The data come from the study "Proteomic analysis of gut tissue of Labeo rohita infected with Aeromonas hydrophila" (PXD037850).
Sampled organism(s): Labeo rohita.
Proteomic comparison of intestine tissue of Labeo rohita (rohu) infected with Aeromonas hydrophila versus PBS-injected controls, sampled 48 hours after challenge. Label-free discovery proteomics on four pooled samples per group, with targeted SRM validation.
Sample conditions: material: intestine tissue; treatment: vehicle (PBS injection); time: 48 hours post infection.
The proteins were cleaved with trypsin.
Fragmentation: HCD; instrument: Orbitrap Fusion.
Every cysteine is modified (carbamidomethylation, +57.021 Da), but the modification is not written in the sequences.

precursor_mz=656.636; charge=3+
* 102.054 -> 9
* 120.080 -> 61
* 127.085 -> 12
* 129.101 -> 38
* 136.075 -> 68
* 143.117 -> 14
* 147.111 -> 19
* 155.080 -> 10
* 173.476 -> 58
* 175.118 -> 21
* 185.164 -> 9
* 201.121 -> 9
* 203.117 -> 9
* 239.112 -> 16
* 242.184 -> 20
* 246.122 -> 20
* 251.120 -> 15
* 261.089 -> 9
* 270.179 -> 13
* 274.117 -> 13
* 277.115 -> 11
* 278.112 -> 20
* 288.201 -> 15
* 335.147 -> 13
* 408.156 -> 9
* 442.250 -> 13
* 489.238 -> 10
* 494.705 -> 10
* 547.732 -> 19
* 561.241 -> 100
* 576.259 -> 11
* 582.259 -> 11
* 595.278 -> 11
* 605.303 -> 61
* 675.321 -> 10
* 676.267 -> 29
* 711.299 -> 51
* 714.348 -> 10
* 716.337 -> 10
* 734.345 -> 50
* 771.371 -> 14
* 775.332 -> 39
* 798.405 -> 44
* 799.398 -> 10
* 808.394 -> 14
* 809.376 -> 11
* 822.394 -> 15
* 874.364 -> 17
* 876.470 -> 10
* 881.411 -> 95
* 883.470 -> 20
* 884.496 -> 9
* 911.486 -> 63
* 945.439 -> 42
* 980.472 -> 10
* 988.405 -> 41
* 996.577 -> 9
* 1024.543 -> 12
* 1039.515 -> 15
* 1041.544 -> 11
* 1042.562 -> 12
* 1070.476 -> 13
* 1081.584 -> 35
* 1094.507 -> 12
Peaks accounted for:
- 175.118: y1 +R
- 288.201: y2 +L
- 605.303: y5 +GME
- 734.345: y6 +E
- 881.411: y7 +F
- 980.472: y8 +V
- 239.112: b2 +TH
- 582.259: b6
- 711.299: b7 +E
- 874.364: b8 +Y
- 988.405: b9 +N
- 494.705: b9²⁺
- 716.337: y6-H2O
- 335.147: b3-H2O
- 102.054: immonium E
- 120.080: immonium F
- 136.075: immonium Y
Possible identities: {"THNSAAEYNVFEGMELR": 0.99}
Modifications: none | Chemical formula: C84H126N24O29S | Theoretical neutral mass: 1966.8843 Da | Cleavages seen: 10 of 16 | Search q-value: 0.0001 | Precursor neutral mass: 1966.886 Da | Residues whose order the peaks leave open: T1-H2, N3-A6, G13-E15